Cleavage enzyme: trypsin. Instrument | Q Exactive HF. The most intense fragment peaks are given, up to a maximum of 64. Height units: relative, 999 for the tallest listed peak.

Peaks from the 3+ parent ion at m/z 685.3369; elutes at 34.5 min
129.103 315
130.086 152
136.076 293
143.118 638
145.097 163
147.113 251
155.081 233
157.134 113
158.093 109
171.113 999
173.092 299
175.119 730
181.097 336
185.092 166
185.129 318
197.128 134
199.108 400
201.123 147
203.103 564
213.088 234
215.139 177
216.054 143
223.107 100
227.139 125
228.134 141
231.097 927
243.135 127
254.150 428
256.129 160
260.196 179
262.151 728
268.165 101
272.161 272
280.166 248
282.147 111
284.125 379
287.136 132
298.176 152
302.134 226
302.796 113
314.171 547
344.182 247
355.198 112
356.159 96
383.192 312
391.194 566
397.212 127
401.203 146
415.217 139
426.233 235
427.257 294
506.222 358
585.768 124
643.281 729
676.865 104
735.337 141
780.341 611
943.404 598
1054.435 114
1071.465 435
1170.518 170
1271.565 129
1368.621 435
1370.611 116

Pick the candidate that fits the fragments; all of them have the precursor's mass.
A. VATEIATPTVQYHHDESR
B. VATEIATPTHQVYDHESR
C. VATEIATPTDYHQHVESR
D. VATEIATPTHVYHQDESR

Selected: A, VATEIATPTVQYHHDESR. Matches among the b and y ions: 16 for A, 12 for B, 11 for C and 12 for D.

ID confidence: firm, 99%
Fragment matches:
136.076,immonium Y
143.118,a(2)
145.097,int(AT-CO)
155.081,int(AT-H2O)
157.134,int(IA-CO)
158.093,y(1)-NH3
171.113,b(2)
173.092,int(AT)
175.119,y(1)
181.097,int(TP-H2O)
185.129,int(IA)
199.108,int(TP)
201.123,int(TV)
203.103,int(TE-CO)
213.088,int(TE-H2O)
215.139,int(EI-CO)
228.134,int(VQ)
231.097,int(TE)
243.135,int(EI)
254.150,b(3)-H2O
262.151,y(2)
272.161,b(3)
280.166,int(PTV-H2O)
284.125,int(ATE-H2O)
298.176,int(PTV)
302.134,int(ATE)
314.171,int(EIA)
344.182,int(TEI)
383.192,b(4)-H2O
391.194,y(3)
401.203,b(4)
415.217,int(ATEI)
426.233,int(PTVQ)
506.222,y(4)
585.768,y(9)^2
643.281,y(5)
735.337,y(12)^2
780.341,y(6)
943.404,y(7)
1054.435,y(8)-NH3
1071.465,y(8)
1170.518,y(9)
1271.565,y(10)
1368.621,y(11)